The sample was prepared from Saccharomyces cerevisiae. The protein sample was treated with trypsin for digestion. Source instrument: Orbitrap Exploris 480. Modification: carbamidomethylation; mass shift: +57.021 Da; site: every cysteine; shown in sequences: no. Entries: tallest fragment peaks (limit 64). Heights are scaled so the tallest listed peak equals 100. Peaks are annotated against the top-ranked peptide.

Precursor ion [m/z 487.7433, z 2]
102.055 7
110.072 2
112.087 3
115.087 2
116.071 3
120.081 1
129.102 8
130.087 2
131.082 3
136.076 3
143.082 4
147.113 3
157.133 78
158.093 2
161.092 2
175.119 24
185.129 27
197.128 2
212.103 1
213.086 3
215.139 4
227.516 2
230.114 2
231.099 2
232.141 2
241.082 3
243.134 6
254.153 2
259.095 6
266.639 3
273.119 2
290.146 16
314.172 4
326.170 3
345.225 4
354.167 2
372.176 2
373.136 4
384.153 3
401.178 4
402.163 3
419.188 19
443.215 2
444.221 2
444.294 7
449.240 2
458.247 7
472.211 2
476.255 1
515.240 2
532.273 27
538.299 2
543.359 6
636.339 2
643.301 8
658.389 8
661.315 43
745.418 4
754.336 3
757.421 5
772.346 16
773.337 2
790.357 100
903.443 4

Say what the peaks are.
102.06 imm(E) | 112.09 imm(R-NH3) | 157.13 a2 | 158.09 y1-NH3 | 175.12 y1 | 185.13 b2 | 215.14 int(LE-CO) | 231.10 int(EE-CO) | 241.08 int(EE-H2O) | 243.13 int(LE) | 259.10 int(EE) | 266.64 y4++ | 273.12 y2-NH3 | 290.15 y2 | 314.17 b3 | 354.17 int(LEE-H2O) | 372.18 int(LEE) | 401.18 y3-H2O | 402.16 y3-NH3 | 419.19 y3 | 443.22 b4 | 532.27 y4 | 643.30 y5-H2O | 661.32 y5 | 772.35 y6-H2O | 773.34 y6-NH3 | 790.36 y6 | 903.44 y7

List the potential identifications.
ALEEIEDR [99%]